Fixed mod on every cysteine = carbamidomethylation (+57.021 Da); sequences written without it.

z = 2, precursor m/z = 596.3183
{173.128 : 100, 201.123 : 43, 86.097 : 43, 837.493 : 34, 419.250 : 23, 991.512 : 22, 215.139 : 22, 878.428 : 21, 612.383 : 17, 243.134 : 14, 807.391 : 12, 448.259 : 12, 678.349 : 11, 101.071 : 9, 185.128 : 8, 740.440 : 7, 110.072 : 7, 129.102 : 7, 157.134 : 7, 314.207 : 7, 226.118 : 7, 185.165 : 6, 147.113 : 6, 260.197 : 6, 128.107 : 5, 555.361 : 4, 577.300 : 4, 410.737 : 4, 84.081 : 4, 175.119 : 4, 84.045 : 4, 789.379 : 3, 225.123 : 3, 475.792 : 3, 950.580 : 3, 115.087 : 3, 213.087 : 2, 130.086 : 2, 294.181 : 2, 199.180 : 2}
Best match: TVLAETEGMLK
Assignment confidence: 99%
Molecular formula: C51H90N12O18S; Precursor neutral mass: 1190.622 Da; Order not shown by the fragments: T1-V2, G8-M9
Peaks accounted for:
{173.128 : 100 a2, 201.123 : 43 b2, 86.097 : 43 immonium L/I, 837.493 : 34 unassigned, 419.250 : 23 unassigned, 991.512 : 22 y9, 215.139 : 22 unassigned, 878.428 : 21 y8, 612.383 : 17 unassigned, 243.134 : 14 unassigned, 807.391 : 12 y7, 448.259 : 12 y4, 678.349 : 11 y6, 101.071 : 9 unassigned, 185.128 : 8 internal-LA, 740.440 : 7 unassigned, 110.072 : 7 unassigned, 129.102 : 7 y1-H2O, 157.134 : 7 internal-LA-CO, 314.207 : 7 b3, 226.118 : 7 unassigned, 185.165 : 6 unassigned, 147.113 : 6 y1, 260.197 : 6 y2, 128.107 : 5 unassigned, 555.361 : 4 unassigned, 577.300 : 4 y5, 410.737 : 4 unassigned, 84.081 : 4 immonium K-NH3, 175.119 : 4 unassigned, 84.045 : 4 immonium E-H2O, 789.379 : 3 y7-H2O, 225.123 : 3 unassigned, 475.792 : 3 unassigned, 950.580 : 3 unassigned, 115.087 : 3 unassigned, 213.087 : 2 unassigned, 130.086 : 2 y1-NH3, 294.181 : 2 unassigned, 199.180 : 2 unassigned}
Likely interfering peptide: EILPQGPIAVR (2+), giving y1 175.12, b2 243.13, y5 555.36, y6 612.38, y7 740.44, y8 837.49, y9 950.58

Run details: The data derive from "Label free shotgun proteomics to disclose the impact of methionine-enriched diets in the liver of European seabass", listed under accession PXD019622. Species of origin: Dicentrarchus labrax. The sample: material: liver; time: 85 days of feeding. Enzyme used for proteolysis: trypsin. Source instrument: Q Exactive.